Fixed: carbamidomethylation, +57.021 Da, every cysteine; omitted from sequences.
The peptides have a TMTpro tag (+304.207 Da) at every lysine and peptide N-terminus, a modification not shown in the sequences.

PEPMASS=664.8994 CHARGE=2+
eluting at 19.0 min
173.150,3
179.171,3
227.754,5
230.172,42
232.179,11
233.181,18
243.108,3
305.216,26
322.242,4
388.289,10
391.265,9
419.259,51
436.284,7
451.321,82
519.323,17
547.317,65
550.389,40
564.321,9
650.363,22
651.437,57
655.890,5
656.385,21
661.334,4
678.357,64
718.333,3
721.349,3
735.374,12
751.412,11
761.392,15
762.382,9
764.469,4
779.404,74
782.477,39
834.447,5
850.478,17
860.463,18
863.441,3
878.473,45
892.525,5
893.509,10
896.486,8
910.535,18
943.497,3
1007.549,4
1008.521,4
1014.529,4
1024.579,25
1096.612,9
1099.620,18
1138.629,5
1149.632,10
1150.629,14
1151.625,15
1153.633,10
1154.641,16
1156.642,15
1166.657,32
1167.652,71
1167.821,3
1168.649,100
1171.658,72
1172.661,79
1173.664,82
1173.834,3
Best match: NAGMTVK 98%
Chemical formula: C45[13C]14H103N11[15N]4O16S
Calculated mass: 1327.7779 Da
Explained intensity: 49%
Cleavages seen: 5 of 6
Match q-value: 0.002
Residues the ladder does not order: A2-G3
Fragment ions:
451.321,y1
550.389,y2
651.437,y3
782.477,y4
910.535,y6
419.259,b1
547.317,b3
678.357,b4
779.404,b5
878.473,b6
764.469,y4-H2O
892.525,y6-H2O
893.509,y6-NH3
661.334,b4-NH3
761.392,b5-H2O
762.382,b5-NH3
860.463,b6-H2O
391.265,a1
519.323,a3
650.363,a4
751.412,a5
850.478,a6
655.890,p-H2O 2+
656.385,p-NH3 2+
305.216,tag ion

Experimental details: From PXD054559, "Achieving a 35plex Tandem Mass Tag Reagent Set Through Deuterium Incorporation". The sample material stems from Homo sapiens. Conditions of this sample: material: cells. Enzyme: trypsin. MS2 fragmentation method: HCD.